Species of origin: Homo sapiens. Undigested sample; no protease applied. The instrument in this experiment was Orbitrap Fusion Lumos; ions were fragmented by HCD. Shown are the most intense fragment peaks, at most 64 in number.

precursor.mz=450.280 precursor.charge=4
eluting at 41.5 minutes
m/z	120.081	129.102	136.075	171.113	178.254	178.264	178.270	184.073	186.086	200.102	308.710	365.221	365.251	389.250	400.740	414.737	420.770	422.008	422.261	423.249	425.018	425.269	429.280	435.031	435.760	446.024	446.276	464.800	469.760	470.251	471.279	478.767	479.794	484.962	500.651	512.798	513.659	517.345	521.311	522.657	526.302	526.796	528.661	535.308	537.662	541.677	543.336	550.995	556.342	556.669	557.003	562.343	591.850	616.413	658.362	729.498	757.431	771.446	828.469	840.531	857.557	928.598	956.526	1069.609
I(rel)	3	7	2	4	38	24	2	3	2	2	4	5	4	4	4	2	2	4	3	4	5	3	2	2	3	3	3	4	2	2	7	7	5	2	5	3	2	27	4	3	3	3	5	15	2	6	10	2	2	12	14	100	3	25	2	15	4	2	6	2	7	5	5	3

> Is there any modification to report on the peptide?
No modification to report.

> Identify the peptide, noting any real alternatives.
IGQKRSTVAQLVKRLT
Probability: 0.99

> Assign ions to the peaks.
* 171.113 = b2
* 186.086 = int. GQ
* 200.102 = int. AQ
* 308.710 = y5^2
* 365.251 = y6^2
* 389.250 = y3
* 420.770 = y7-NH3^2
* 422.008 = y15^4
* 422.261 = y15^4 isotope
* 429.280 = y7^2
* 435.760 = b8^2
* 446.024 = precursor-NH3^4
* 446.276 = precursor-NH3^4 isotope
* 464.800 = y8^2
* 471.279 = b9^2
* 500.651 = y13^3
* 517.345 = y4
* 522.657 = b14^3
* 526.302 = b10-H2O^2
* 526.796 = b10-NH3^2
* 535.308 = b10^2
* 543.336 = y14^3
* 556.342 = y10-NH3^2
* 562.343 = y15^3
* 591.850 = b11^2
* 616.413 = y5
* 729.498 = y6
* 771.446 = b7
* 840.531 = y7-NH3
* 857.557 = y7
* 928.598 = y8
* 1069.609 = b10